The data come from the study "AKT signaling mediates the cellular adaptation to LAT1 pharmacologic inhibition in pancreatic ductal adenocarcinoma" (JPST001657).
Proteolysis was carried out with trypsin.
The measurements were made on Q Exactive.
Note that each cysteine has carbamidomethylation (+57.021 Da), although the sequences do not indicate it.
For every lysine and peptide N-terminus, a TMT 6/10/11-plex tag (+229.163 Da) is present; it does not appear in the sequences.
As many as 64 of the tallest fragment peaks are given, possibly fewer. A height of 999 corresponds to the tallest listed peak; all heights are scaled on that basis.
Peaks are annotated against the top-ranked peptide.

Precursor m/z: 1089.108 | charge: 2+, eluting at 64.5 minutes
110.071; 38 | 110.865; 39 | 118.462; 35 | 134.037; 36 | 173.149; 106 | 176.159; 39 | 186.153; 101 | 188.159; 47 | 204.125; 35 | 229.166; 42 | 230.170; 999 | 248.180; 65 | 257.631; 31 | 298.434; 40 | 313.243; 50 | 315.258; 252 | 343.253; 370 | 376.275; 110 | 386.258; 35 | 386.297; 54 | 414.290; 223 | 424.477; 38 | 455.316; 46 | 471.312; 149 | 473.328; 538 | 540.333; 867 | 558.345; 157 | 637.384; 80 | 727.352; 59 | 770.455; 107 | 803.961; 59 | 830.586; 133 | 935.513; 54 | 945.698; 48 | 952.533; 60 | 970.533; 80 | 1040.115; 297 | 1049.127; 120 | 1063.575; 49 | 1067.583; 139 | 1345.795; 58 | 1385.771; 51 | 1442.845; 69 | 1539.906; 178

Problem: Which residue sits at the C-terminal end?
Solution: Lysine (K).

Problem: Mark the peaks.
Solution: {"y1": 376.275, "y2": 473.328, "y3": 830.586, "y8": 1345.795, "y9": 1442.845, "y10": 1539.906, "y10 2+": 770.455, "b1": 343.253, "b2": 414.290, "b3": 471.312, "y2-H2O": 455.316, "b4-H3PO4": 540.333, "b5-H3PO4": 637.384, "b9-H3PO4": 935.513, "b10-H3PO4": 1063.575, "b12-H3PO4 2+": 803.961, "a1": 315.258, "a2": 386.297, "precursor-H3PO4 2+": 1040.115, "whole tag": 230.170}

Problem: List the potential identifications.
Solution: {"LAGS(+79.97)PPGSGQWKPK": 0.99}

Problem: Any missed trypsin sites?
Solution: No missed sites.

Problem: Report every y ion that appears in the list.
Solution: y1, y2, y3, y8, y9 and y10.

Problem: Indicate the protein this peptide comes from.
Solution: Taperin (TPRN, Q4KMQ1), residues 238 to 251.

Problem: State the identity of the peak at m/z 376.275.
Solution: Peak at m/z 376.275, assigned y1: the last residue (K), charge 1+.